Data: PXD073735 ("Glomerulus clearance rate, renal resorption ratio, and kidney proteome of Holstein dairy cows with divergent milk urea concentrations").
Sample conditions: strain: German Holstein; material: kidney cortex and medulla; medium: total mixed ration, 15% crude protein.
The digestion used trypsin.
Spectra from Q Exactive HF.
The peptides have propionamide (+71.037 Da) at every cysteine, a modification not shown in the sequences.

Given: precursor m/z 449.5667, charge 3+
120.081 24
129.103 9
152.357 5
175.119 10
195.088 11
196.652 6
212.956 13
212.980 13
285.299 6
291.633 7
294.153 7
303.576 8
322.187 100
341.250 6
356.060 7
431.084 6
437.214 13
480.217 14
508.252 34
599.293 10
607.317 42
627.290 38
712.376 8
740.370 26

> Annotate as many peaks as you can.
m/z 120.081: immonium F
m/z 175.119: y(1)
m/z 195.088: b(2)
m/z 294.153: b(3)
m/z 322.187: y(2)
m/z 437.214: y(3)
m/z 480.217: b(5)
m/z 508.252: y(4)
m/z 599.293: a(6)
m/z 607.317: y(5)
m/z 627.290: b(6)
m/z 712.376: a(7)
m/z 740.370: b(7)

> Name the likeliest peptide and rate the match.
  GHVADFLVADFR: 0.99